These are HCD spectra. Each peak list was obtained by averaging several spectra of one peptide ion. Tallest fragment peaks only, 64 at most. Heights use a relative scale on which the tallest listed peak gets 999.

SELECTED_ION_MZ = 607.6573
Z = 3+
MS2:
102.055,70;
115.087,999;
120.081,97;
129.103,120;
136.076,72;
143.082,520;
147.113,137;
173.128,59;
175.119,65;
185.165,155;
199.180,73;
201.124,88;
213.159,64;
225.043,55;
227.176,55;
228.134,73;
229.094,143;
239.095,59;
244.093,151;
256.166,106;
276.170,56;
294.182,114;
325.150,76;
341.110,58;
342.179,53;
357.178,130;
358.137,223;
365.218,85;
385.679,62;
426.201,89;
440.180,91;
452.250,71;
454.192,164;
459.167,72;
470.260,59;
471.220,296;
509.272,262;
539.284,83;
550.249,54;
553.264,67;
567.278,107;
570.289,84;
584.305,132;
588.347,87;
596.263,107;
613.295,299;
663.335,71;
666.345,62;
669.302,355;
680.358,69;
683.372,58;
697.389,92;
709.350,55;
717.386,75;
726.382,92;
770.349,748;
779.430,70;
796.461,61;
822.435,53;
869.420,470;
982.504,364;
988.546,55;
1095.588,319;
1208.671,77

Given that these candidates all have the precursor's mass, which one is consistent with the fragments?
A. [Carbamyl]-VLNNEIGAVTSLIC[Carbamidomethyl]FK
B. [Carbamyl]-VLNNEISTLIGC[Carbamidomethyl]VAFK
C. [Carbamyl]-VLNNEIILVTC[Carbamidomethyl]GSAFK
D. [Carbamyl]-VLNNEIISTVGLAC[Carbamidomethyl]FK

C
Tally of matched b and y ions: 10 for A, 9 for B, 16 for C and 9 for D.

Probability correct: 0.99
Identified fragments: 147.113 [y1] | 294.182 [y2] | 365.218 [y3] | 452.250 [y4] | 509.272 [y5] | 669.302 [y6] | 770.349 [y7] | 385.679 [y7^2] | 869.420 [y8] | 982.504 [y9] | 1095.588 [y10] | 1208.671 [y11] | 143.082 [b1] | 256.166 [b2] | 613.295 [b5] | 726.382 [b6] | 129.103 [y1-H2O] | 276.170 [y2-H2O] | 596.263 [b5-NH3] | 709.350 [b6-NH3] | 822.435 [b7-NH3] | 115.087 [a1] | 173.128 [internal-VT-CO] | 185.165 [internal-LV-CO] | 199.180 [internal-II-CO] | 201.124 [internal-VT] | 213.159 [internal-LV] | 227.176 [internal-II] | 228.134 [internal-LN] | 229.094 [internal-NN] | 244.093 [internal-NE] | 342.179 [internal-LNN] | 357.178 [internal-NEI] | 358.137 [internal-NNE] | 470.260 [internal-NEII] | 471.220 [internal-LNNE] | 102.055 [E immonium] | 120.081 [F immonium]